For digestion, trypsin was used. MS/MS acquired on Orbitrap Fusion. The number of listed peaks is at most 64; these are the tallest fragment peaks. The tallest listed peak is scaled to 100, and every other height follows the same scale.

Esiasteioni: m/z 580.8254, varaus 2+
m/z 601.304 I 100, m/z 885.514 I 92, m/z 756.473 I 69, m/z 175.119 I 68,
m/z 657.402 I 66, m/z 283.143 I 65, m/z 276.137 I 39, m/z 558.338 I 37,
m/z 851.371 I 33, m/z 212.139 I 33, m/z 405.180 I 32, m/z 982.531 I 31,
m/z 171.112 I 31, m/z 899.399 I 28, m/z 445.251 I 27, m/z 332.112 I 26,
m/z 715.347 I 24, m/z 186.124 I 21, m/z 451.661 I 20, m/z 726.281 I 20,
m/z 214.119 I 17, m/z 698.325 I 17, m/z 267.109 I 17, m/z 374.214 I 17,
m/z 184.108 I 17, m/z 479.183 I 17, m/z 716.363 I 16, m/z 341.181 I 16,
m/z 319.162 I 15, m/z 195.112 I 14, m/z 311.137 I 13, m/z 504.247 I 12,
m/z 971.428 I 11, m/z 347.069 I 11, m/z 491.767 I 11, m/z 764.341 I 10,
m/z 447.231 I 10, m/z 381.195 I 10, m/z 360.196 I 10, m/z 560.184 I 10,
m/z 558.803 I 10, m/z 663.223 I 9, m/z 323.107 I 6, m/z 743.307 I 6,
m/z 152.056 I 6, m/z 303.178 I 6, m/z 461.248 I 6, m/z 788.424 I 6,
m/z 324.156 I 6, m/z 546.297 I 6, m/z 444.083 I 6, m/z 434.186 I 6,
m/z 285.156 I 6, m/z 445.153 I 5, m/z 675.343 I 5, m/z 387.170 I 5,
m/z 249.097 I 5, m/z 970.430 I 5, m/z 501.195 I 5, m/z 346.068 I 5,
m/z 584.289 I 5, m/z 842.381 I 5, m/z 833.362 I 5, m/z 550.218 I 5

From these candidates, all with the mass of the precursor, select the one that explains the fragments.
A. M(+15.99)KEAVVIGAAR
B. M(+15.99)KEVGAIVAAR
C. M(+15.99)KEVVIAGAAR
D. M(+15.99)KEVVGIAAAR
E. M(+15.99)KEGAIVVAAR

M(+15.99)KEVVIAGAAR, choice C.

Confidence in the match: confident, 99%
Peak annotations:
| m/z | ion |
|---|---|
| 175.119 | y1 |
| 212.139 | b2-CH4SO |
| 276.137 | b2 |
| 341.181 | b3-CH4SO |
| 374.214 | y4 |
| 387.170 | b3-H2O |
| 405.180 | b3 |
| 445.251 | y5 |
| 504.247 | b4 |
| 558.338 | y6 |
| 657.402 | y7 |
| 756.473 | y8 |
| 885.514 | y9 |